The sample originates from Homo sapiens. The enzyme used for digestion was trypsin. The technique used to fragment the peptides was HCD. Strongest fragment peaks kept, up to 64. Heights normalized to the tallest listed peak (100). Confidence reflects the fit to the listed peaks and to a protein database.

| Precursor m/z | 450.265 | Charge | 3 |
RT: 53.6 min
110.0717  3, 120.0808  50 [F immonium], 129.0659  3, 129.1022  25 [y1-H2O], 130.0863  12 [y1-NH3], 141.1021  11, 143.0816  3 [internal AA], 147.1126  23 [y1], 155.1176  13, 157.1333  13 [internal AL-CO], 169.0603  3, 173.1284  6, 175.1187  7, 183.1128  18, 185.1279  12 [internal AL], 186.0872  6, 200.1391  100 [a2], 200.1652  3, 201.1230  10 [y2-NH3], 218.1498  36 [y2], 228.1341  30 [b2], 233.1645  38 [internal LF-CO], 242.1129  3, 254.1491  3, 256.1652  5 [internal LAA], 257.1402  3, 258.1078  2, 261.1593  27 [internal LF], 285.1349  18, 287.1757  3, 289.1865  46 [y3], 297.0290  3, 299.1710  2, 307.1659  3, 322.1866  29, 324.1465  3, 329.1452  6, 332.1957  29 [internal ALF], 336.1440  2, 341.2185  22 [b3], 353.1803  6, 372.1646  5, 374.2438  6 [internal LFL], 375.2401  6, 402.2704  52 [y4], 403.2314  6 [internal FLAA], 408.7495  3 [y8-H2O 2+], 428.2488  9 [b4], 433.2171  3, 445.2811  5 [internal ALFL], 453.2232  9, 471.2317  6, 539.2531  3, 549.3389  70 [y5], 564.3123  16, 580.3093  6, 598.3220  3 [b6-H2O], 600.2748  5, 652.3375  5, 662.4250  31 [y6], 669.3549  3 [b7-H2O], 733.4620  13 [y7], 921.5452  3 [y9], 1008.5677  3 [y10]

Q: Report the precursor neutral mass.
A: A neutral mass of 1347.773 Da follows from (m/z − 1.00728) × 3.

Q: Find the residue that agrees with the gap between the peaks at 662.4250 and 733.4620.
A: gap=71.0370; residue=alanine (A); residue mass=71.0371

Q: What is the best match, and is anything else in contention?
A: {"NIISSTALFLAAK": 0.99}

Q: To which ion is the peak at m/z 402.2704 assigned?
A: Peak at m/z 402.2704, assigned y4: the last 4 residues (LAAK), charge 1+.

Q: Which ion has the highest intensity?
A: The annotation at m/z 200.1391 is a2, which stands for the first 2 residues (NI), charge 1+, minus CO.